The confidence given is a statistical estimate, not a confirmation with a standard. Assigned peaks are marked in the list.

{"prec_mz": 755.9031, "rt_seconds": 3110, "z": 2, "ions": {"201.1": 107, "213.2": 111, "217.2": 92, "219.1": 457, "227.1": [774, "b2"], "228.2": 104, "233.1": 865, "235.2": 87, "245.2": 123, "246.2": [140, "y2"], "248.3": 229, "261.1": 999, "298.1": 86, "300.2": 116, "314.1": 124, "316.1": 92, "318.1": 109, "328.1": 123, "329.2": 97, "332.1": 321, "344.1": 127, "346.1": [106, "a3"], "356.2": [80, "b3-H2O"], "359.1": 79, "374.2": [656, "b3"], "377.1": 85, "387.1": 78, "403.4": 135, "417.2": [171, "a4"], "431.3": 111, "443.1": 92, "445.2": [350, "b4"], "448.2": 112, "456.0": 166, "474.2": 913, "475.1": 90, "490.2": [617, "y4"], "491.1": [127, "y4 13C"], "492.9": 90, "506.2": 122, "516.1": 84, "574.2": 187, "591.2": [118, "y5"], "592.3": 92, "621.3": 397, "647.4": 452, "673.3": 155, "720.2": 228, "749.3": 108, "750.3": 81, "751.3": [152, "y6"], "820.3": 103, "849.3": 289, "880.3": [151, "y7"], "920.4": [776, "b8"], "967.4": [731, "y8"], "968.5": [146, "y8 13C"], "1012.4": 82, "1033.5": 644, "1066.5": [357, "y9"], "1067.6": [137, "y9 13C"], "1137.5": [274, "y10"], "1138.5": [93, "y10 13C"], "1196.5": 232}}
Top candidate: ILFAVSEC(+57.02)TPFVK
Match confidence: 99%
Modified residues: carbamidomethylation on C8
Elemental formula: C71H111N15O19S
Precursor error: +1.0 ppm
Intensity explained: 38%
Bond coverage: 9 of 12
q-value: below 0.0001
Source protein: Glycogen synthase (glgA, P39125)
Protein positions: 3-15
Protein's organism: Bacillus subtilis
Order not shown by the fragments: P10-F11, V12-K13

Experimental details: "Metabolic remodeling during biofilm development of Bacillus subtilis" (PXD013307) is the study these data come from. The specimen is from Bacillus subtilis subsp. subtilis NCIB 3610 = ATCC 6051 = DSM 10. Recorded for this sample: strain: NCIB 3610; material: pellicle biofilm cells; time: 32 h. Proteins were proteolysed with trypsin. Fragmentation by HCD. MS2 resolution: low (0.5 m/z tolerance).